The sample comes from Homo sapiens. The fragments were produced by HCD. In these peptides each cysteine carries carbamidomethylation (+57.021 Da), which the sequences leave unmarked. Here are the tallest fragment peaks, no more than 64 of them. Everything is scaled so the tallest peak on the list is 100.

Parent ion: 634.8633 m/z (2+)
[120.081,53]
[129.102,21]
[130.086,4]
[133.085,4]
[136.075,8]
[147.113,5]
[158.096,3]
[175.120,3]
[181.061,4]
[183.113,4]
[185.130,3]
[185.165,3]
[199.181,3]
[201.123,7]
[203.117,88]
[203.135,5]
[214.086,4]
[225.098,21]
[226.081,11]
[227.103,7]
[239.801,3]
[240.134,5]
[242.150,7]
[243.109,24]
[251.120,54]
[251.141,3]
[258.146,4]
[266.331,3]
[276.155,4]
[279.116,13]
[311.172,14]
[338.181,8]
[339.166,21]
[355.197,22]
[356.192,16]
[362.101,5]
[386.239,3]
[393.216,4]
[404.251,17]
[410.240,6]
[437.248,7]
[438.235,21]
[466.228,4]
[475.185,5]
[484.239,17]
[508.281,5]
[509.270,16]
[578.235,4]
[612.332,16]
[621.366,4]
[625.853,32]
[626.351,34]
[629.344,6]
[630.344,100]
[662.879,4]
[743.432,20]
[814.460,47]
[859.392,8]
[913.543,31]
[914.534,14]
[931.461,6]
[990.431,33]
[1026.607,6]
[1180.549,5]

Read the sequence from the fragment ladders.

The precursor at m/z 634.8633 with charge 2+ has a neutral mass of 1267.712 Da.

y series read C-terminus first; origin at water plus a proton (19.018):
y1 147.113: +128.095 = K
y2 276.155: +129.042 = E
y3 404.251: +128.096 = K
y5 630.344: +226.093 = possibly E + P (order not shown)
y6 743.432: +113.088 = L/I
y7 814.460: +71.028 = A
y8 913.543: +99.083 = V
Subtract the last y ion from the whole peptide (MH+): 355.18 = a gap of unknown composition

For the b series, read from the N-terminus and start from a proton (1.007):
b2 243.109: +242.102 = possibly N + Q (order not shown)
b3 356.192: +113.083 = L/I

From these steps alone: <242.102>LVAL<226.093>KEK. L stands for leucine or isoleucine, which have the same mass.

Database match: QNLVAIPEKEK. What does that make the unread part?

242.102 = QN (calculated 242.102)
226.093 = PE (calculated 226.095)
Total: 1267.714 Da calculated, 1267.712 Da from the precursor.

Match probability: 99%
Peak labels:
y1 147.113
y2 276.155
y3 404.251
y5 630.344
y6 743.432
y7 814.460
y8 913.543
b2 243.109
b3 356.192
y1-18 129.102
y1-17 130.086
y2-18 258.146
y3-18 386.239
y5-18 612.332
b2-18 225.098
b2-17 226.081
b3-18 338.181
b3-17 339.166
b4-18 437.248
b4-17 438.235
b5-17 509.270
b6-18 621.366
precursor-18^2 625.853
precursor-17^2 626.351
internal-AI 185.130
internal-PE 227.103
internal-PEK 355.197
internal-PEKE 484.239